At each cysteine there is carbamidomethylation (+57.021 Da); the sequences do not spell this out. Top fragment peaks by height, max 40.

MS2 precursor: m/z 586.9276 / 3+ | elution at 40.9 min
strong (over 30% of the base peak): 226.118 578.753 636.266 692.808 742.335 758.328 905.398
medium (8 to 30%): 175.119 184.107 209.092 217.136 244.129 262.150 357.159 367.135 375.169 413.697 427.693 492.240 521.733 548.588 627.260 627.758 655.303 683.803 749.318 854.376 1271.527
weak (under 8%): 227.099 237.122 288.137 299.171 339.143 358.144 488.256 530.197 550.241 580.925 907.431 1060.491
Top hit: DKMIN[Deamidated]GGHYSYTESR
P(correct): 99%
Molecular formula: C74H111N21O27S
Monoisotopic mass: 1757.7679 Da
Mass error: -3.9 ppm
Bond coverage: 13 of 14
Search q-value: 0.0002
Species: Cricetulus griseus
Observed mass: 1757.761 Da
Matched peaks: 175.12 y1+, 262.15 y2+, 492.24 y4+, 655.30 y5+, 742.34 y6+, 905.40 y7+, 521.73 y8++, 550.24 y9++, 578.75 y10++, 1271.53 y11+, 636.27 y11++, 692.81 y12++, 758.33 y13++, 548.59 y14+++, 244.13 b2+, 375.17 b3+, 488.26 b4+, 854.38 b8+, 427.69 b8++, 749.32 b13++, 627.26 y11-H2O++, 627.76 y11-NH3++, 683.80 y12-H2O++, 226.12 b2-H2O+, 227.10 b2-NH3+, 357.16 b3-H2O+, 358.14 b3-NH3+, 580.93 prec-H2O+++, 367.14 internal N[Deamidated]GGH

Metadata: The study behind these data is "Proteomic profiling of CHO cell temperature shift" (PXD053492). Source organism: Cricetulus griseus. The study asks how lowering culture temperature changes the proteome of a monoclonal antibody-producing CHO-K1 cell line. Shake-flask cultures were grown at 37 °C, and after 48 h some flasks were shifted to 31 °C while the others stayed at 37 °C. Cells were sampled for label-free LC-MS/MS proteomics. Experimental condition: strain: CHO-K1 (monoclonal antibody producing); material: cells; medium: SFM-II; treatment: 37 °C (no shift). The digesting enzyme was trypsin. Measured on Orbitrap Eclipse (HCD).